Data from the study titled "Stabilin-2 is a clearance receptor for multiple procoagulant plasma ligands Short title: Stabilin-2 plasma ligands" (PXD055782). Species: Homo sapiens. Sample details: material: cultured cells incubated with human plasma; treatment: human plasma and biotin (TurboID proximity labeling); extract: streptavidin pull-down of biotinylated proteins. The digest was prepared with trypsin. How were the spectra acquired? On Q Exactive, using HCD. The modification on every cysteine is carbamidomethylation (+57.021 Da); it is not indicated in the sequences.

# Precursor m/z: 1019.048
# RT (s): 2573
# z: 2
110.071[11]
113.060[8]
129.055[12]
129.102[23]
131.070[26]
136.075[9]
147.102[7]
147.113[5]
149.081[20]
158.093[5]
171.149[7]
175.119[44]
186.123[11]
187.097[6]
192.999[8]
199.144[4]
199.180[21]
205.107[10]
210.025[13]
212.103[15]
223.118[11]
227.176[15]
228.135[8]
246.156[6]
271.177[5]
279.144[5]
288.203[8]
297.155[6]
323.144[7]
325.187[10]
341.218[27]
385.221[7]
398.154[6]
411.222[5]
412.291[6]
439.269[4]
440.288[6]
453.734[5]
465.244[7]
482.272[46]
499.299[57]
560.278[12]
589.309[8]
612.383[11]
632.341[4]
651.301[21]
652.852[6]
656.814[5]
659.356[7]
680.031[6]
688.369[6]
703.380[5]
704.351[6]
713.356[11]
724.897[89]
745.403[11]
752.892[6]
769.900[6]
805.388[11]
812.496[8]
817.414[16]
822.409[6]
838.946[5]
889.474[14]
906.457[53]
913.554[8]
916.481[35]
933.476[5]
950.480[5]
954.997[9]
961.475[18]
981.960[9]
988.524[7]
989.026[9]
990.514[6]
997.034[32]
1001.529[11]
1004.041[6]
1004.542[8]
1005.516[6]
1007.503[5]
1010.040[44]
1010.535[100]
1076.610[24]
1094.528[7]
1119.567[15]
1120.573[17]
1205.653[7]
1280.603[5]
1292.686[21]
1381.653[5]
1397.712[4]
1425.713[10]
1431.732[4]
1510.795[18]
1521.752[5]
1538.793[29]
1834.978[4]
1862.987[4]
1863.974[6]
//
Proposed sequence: KMTLDRSEYTSLIPNLR
ID confidence: almost certain, 99%
PTMs: none | Formula: C88H149N25O28S | Explained intensity: 53% | Cleavages seen: 14 of 16 | Source protein: Low-density lipoprotein receptor (LDLR, P01130) | Protein positions: 411-427 | Species: Homo sapiens | Stretches of unproven order: L4-D5, P14-N15
Fragment annotation: 175.119 is y1 | 288.203 is y2 | 499.299 is y4 | 612.383 is y5 | 812.496 is y7 | 913.554 is y8 | 1076.610 is y9 | 1205.653 is y10 | 1292.686 is y11 | 724.897 is y12(2+) | 838.946 is y14(2+) | 889.474 is y15(2+) | 954.997 is y16(2+) | 745.403 is b6 | 961.475 is b8 | 656.814 is b11(2+) | 1425.713 is b12 | 713.356 is b12(2+) | 1538.793 is b13 | 769.900 is b13(2+) | 158.093 is y1-NH3 | 271.177 is y2-NH3 | 385.221 is y3-NH3 | 482.272 is y4-NH3 | 704.351 is b12-H2O(2+) | 1521.752 is b13-NH3 | 933.476 is a8 | 1397.712 is a12 | 1510.795 is a13 | 1010.040 is precursor-H2O(2+) | 1010.535 is precursor-NH3(2+) | 199.180 is internal LI-CO | 212.103 is internal PN | 227.176 is internal LI | 228.135 is internal NL | 325.187 is internal IPN | 136.075 is imm. Y